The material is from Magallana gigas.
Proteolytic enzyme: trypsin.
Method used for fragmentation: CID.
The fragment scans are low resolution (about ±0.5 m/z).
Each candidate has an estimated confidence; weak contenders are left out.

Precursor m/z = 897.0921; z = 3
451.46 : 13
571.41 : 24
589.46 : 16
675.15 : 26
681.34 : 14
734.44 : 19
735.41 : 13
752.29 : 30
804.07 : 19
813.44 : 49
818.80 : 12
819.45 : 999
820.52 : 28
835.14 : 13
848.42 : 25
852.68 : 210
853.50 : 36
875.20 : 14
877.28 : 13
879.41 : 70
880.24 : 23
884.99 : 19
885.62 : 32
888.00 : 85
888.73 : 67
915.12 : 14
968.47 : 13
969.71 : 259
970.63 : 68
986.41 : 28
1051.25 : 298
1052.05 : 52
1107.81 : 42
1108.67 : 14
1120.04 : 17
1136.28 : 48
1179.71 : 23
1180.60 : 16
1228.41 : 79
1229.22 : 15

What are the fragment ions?
y11++ (675.15), y14++ +PEE (852.68), y15++ +A (888.00), y16++ +Y (969.71), y17++ +Y (1051.25), y18++ +L (1107.81), y19++ +G (1136.28), y20++ +S (1179.71), y21++ +P (1228.41), y21+++ (819.45), y22+++ +S (848.42), b7 (752.29), b9 +YA (986.41), b6-H2O (571.41)

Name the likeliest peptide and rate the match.
#1 FSPSGLYYAPEEGPHQSYIDYIR (confidence 0.99)